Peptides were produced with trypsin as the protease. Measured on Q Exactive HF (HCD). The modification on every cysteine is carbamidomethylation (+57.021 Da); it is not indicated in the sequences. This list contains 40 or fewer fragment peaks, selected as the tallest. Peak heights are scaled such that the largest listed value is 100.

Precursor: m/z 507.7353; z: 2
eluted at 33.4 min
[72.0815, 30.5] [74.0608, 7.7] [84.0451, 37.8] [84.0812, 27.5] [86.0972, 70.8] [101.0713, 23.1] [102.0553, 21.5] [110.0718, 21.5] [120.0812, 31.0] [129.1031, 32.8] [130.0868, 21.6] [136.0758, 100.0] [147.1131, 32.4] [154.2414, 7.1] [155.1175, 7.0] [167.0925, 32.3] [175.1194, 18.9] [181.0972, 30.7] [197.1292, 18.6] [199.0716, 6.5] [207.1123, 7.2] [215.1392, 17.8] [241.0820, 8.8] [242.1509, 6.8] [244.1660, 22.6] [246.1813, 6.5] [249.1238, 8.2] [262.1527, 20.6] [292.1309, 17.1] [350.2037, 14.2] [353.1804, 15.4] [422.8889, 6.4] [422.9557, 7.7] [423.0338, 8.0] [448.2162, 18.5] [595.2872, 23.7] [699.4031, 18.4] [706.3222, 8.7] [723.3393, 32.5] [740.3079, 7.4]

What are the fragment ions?
y1 +R 175.12; y2 +S 262.15; y4 +GE 448.22; y5 +F 595.29; y6 +Q 723.34; b2 +YQ 292.13; y6-NH3 706.32; immonium E-H2O 84.05; immonium Q 101.07; immonium E 102.06; immonium F 120.08; immonium Y 136.08

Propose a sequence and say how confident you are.
YQQFGESR (99%)

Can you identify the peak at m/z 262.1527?
m/z: 262.1527 | Ion: y2 | Description: the last 2 residues (SR), charge 1+

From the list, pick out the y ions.
y1, y2, y4, y5 and y6.

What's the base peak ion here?
The peak at m/z 136.0758 belongs to immonium Y, i.e. the immonium ion of tyrosine.

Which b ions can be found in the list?
b2.